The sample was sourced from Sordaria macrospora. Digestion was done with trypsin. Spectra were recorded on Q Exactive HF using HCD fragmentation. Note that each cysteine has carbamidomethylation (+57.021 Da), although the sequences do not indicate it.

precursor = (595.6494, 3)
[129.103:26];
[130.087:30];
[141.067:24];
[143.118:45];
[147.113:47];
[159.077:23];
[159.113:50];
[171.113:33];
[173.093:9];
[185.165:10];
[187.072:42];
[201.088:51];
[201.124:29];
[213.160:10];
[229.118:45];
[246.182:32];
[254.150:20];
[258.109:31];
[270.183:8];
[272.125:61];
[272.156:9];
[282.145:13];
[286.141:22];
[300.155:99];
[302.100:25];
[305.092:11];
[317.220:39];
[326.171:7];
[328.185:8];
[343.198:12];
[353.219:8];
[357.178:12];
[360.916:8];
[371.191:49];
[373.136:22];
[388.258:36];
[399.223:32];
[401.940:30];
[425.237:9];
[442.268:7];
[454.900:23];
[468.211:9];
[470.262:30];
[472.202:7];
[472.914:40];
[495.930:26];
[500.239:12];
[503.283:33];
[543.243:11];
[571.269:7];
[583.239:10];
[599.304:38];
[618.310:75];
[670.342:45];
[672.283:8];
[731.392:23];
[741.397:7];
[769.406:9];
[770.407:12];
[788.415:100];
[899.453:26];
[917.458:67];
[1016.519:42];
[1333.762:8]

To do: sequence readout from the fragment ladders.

Precursor record: m/z 595.6494 | charge 3+ | neutral mass 1783.926 Da.

We read the y series from the C-terminus, starting from water plus a proton (19.018):
y1 147.113: +128.095 = K
y2 246.182: +99.069 = V
y3 317.220: +71.038 = A
y4 388.258: +71.038 = A
y5 503.283: +115.025 = D
y6 618.310: +115.027 = D
y7 731.392: +113.082 = L/I
y8 788.415: +57.023 = G
y9 917.458: +129.043 = E
y10 1016.519: +99.061 = V
Final y -> MH+: 768.41 = residues not identified by this step

For the b series, read from the N-terminus and start from a proton (1.007):
b 187.072: +186.065 = a gap, perhaps W, or A + D, or E + G
b 300.155: +113.083 = L/I
b 399.223: +99.068 = V
b 470.262: +71.039 = A
b 599.304: +129.042 = E
b 670.342: +71.038 = A
b 769.406: +99.064 = V

Result: <gap 186.065>LVAEAVVEGLDDAAVK, incomplete where a mass is shown. L stands for leucine or isoleucine, which have the same mass.

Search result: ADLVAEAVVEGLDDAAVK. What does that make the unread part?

186.065: AD, 186.064 by calculation
Total: 1783.920 Da calculated, 1783.926 Da from the precursor.

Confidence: 99%
Fragment annotation:
m/z 129.103: y1-H2O
m/z 130.087: y1-NH3
m/z 143.118: VA-CO internal
m/z 147.113: y1
m/z 159.077: a2
m/z 159.113: y3 2+
m/z 171.113: VA internal
m/z 173.093: AE-CO internal
m/z 185.165: LV-CO internal
m/z 187.072: b2
m/z 201.088: AE internal
m/z 201.124: DL-CO internal
m/z 213.160: LV internal
m/z 229.118: DL internal
m/z 246.182: y2
m/z 258.109: DAA internal
m/z 270.183: AVV internal
m/z 272.125: AEA internal
m/z 272.156: a3
m/z 282.145: b3-H2O
m/z 286.141: VEG internal
m/z 300.155: b3
m/z 302.100: DDA internal
m/z 317.220: y3
m/z 328.185: DLV internal
m/z 357.178: DAAV internal
m/z 371.191: VAEA internal
m/z 373.136: DDAA internal
m/z 388.258: y4
m/z 399.223: b4
m/z 442.268: a5
m/z 470.262: b5
m/z 495.930: y15 3+
m/z 503.283: y5
m/z 599.304: b6
m/z 618.310: y6
m/z 670.342: b7
m/z 731.392: y7
m/z 769.406: b8
m/z 770.407: y8-H2O
m/z 788.415: y8
m/z 899.453: y9-H2O
m/z 917.458: y9
m/z 1016.519: y10